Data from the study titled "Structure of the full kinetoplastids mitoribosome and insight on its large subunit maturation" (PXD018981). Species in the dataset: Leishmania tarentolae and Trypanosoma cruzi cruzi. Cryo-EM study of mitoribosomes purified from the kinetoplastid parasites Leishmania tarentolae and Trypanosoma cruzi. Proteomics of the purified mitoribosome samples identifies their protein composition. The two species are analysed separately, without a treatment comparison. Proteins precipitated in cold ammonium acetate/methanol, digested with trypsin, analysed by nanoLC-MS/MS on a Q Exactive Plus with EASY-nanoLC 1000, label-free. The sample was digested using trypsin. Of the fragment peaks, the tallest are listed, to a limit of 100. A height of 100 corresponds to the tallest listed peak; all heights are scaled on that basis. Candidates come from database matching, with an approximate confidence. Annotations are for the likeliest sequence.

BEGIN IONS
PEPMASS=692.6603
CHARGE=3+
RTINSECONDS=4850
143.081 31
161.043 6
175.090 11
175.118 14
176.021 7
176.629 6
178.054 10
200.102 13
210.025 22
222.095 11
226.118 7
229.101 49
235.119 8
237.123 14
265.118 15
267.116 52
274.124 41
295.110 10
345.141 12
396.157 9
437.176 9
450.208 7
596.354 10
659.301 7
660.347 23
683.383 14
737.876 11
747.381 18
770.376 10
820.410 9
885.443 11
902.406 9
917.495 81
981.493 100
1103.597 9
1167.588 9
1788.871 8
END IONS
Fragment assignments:
| m/z | ion |
|---|---|
| 143.081 | b2 |
| 175.118 | y1 |
| 274.124 | b3 |
| 345.141 | int(TGDA) |
| 396.157 | int(MYT) |
| 450.208 | y3 |
| 596.354 | y5-CH4SO |
| 660.347 | y5 |
| 683.383 | y6-CH4SO |
| 747.381 | y6 |
| 917.495 | y8-CH4SO |
| 981.493 | y8 |
| 1103.597 | y10-CH4SO |
| 1167.588 | y10 |
Candidates, best first:
1. AAMYTGDAQSVPHSPLQM[+15.9949]R | near certain, 99%
Precursor mass error: +1.3 ppm
Bond coverage: 8 of 18
Source protein: Uncharacterized protein (LtaPh_1612200, A0A640KCQ4)
Protein's organism: Leishmania tarentolae
Neutral mass: 2074.959 Da